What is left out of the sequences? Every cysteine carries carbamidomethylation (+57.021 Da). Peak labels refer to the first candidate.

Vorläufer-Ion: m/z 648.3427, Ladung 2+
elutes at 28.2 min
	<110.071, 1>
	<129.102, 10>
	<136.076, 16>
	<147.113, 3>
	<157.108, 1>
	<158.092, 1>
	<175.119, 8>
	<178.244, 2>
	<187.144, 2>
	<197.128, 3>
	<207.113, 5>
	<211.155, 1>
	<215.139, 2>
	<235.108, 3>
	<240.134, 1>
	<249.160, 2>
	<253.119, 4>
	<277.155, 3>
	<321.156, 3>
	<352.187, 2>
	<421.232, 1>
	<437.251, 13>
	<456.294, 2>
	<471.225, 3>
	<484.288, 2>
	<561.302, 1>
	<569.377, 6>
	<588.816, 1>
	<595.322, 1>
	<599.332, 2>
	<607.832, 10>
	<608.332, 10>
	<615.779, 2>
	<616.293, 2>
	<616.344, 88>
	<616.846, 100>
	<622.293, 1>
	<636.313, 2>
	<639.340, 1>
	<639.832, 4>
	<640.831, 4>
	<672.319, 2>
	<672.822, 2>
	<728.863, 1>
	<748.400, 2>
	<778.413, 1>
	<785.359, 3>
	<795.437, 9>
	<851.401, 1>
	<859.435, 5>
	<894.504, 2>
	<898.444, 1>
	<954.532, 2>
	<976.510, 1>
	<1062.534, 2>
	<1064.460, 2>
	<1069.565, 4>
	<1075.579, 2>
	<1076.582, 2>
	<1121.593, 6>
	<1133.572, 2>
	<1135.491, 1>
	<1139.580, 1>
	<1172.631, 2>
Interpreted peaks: parent-CH4SO²⁺ iso1 616.846; parent-CH4SO²⁺ 616.344; Imm-Y 136.076; y3 437.251; b7-CH4SO 795.437; y1 175.119; b7 859.435; parent-NH3²⁺ 639.832; y2-NH3 321.156; y7²⁺ 471.225; b4 484.288; y9-CH4SO iso1 1076.582; y9-CH4SO 1075.579; a4 456.294; y6-CH4SO 748.400; b8-CH4SO 894.504; parent-H2O²⁺ 639.340; y1-NH3 158.092; y1-H2O 157.108; y9 1139.580; y8-CH4SO 976.510
Match: RVVEIM[+15.9949]DVYR
Assignment confidence: 0.90
Precursor mass error: +0.4 ppm | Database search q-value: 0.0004 | Residues whose order the peaks leave open: I5-D7, V8-Y9

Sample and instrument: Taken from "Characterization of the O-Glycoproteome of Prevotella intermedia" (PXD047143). Species of origin: Prevotella intermedia ATCC 25611 = DSM 20706. Experimental condition: strain: ATCC 25611. The proteins had been digested by trypsin. Instrument and fragmentation method: Orbitrap Fusion Lumos, HCD.